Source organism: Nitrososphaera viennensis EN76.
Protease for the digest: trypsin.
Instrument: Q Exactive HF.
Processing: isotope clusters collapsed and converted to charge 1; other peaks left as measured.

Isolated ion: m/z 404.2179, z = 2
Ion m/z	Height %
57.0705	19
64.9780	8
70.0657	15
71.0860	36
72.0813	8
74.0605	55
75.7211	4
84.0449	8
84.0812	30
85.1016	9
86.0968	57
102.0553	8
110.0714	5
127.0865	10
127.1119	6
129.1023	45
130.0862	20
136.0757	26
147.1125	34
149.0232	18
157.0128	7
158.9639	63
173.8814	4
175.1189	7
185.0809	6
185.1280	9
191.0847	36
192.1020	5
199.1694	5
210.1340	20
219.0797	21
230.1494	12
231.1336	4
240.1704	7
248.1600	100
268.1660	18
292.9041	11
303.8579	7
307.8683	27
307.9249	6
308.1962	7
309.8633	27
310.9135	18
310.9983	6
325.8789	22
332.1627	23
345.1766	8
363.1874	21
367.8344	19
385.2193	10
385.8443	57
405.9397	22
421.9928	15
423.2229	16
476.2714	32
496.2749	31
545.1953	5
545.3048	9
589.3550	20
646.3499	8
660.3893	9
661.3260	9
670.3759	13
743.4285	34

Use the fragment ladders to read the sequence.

Taking the precursor at m/z 404.2179 with its charge of 2+, we get a neutral mass of 806.421 Da.

y series, reading in from the C-terminus, initial value water plus a proton (19.018):
y1 147.1125: +128.0947 = K
y2 248.1600: +101.0475 = T
y3 363.1874: +115.0274 = D
y4 476.2714: +113.0840 = L/I
y5 589.3550: +113.0836 = L/I
y6 660.3893: +71.0343 = A
From: last y ion; to: whole peptide (MH+); difference: 147.04 = M(+15.99)

We read the b series from the N-terminus, starting from a proton (1.007):
b2 219.0797: +218.0724 = a gap consistent with A + M(+15.99), or M + S
b3 332.1627: +113.0830 = L/I
b? 661.3260: +329.1633 = a gap of unknown composition
Gap between the last b ion and the whole peptide (MH+, less water): 128.09 = K

Sequence matched: M[Oxidation]AIIDTK (theoretical mass 806.421 Da). Note that the steps do not separate L from I.

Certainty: very strong
Annotation:
74.0605	immonium T
84.0812	immonium K-NH3
86.0968	immonium L/I
129.1023	y1-H2O
130.0862	y1-NH3
147.1125	y1
191.0847	a2
219.0797	b2
230.1494	y2-H2O
231.1336	y2-NH3
248.1600	y2
268.1660	b3-CH4SO
332.1627	b3
345.1766	y3-H2O
363.1874	y3
476.2714	y4
496.2749	b5-CH4SO
589.3550	y5
660.3893	y6
661.3260	b6